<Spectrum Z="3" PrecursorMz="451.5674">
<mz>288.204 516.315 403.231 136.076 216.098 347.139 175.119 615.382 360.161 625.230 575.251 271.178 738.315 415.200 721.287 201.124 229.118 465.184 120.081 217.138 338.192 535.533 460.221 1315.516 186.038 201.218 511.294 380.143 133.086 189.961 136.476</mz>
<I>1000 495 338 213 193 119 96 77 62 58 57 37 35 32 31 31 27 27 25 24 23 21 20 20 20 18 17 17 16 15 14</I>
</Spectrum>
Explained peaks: y1 +R 175.12, y2 +I 288.20, y3 +D 403.23, y4 +I 516.32, y5 +V 615.38, b2 +TN 216.10, b3 +M 347.14, b4 +I 460.22, b5 +D 575.25, b6 +Y 738.32, y2-NH3 271.18, b6-NH3 721.29, int. ID-CO 201.12, int. ID 229.12, int. MID 360.16, Imm-Y 136.08
Putative peptide: TNMIDYVIDIR
Estimated probability: 0.99
Modifications: none
Precursor error: -0.2 ppm
Backbone bonds with an ion: 9 of 10
Stretches of unproven order: T1-N2

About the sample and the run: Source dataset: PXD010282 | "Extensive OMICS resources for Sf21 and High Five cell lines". The study covers Spodoptera frugiperda and Trichoplusia ni. Experimental condition: strain: High Five; material: cells; extract: tryptic peptides, high pH reversed-phase prefractionated; method: MaxQuant Andromeda peak list, HCD FTMS. Proteins were digested with trypsin. These are deconvoluted peaks, so an ion of higher charge, the precursor included, can appear at its 1+ m/z.